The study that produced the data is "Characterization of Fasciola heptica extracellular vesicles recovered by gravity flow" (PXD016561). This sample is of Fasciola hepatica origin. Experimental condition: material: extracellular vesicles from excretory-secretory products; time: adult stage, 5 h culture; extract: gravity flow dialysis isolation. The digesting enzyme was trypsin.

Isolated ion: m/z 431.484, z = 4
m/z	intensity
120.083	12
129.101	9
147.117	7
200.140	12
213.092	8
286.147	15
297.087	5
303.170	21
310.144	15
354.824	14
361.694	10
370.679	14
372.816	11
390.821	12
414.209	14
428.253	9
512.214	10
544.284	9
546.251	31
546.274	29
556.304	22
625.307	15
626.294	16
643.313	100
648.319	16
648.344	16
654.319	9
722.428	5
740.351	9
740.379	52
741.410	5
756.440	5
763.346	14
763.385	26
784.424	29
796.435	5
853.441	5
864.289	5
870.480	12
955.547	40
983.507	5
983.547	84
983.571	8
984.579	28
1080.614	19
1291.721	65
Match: AKIQDKEGIPPDQQR, 90%
Modifications: none; Chemical formula: C73H123N23O25; Cleavages seen: 5 of 14; Observed mass: 1721.907 Da
Labelled peaks:
b2: 200.14
y2-NH3: 286.15
y3-NH3: 414.21
internal KEGI: 428.25
b5: 556.30
y5-H2O: 625.31
y5-NH3: 626.29
y5: 643.31
y6: 740.38
b7-NH3: 796.44
y7: 853.44
b8: 870.48
b9: 983.55
b10: 1080.61